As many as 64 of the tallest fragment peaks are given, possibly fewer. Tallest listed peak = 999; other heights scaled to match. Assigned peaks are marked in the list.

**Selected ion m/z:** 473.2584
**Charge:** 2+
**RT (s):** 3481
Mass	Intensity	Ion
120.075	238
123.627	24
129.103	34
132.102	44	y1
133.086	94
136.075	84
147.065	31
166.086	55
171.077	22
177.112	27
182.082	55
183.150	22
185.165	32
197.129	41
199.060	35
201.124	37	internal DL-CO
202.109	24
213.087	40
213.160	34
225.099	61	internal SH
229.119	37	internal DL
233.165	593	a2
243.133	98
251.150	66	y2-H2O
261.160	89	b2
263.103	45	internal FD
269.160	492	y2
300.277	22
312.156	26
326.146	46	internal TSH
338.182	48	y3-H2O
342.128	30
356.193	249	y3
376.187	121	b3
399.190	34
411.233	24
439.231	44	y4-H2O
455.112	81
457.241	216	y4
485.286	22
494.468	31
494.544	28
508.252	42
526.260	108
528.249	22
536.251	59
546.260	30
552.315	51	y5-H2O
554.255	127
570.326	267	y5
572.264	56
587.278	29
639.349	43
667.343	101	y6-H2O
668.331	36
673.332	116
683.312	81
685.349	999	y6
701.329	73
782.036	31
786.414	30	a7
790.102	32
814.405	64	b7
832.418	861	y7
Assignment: IFDLTSHL
Match probability: 99%
Matched intensity: 68%
Backbone bonds with an ion: 7 of 7
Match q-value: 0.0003
Species: Homo sapiens
Measured neutral mass: 944.502 Da
Stretches of unproven order: none

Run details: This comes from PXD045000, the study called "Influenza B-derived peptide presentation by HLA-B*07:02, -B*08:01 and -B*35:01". The biological source of the sample is Homo sapiens. Sample details: strain: C1R.B*35:01; material: B-lymphoblastoid cells; genotype: transfected with HLA-B*35:01; treatment: uninfected; extract: HLA class I peptides immunopurified with W6/32 antibody; fraction: pool 8. A protease was not used on the sample before the peptides were measured. Acquisition was done on Q Exactive.